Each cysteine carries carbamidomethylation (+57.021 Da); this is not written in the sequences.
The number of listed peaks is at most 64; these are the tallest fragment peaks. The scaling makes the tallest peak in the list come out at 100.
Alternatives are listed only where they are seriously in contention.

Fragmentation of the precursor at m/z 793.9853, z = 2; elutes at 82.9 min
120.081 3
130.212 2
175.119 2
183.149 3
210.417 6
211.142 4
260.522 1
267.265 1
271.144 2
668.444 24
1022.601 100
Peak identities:
y1 +R: 175.119
y6: 668.444
y10: 1022.601
internal PL-CO: 183.149
internal PL: 211.142
Peptide: ALAPLVAAPDVAPLLR (tentative, 60%)

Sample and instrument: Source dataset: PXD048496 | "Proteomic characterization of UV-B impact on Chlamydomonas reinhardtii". Taxon: Chlamydomonas reinhardtii. Protein digestion was performed with trypsin. Source instrument: Q Exactive HF.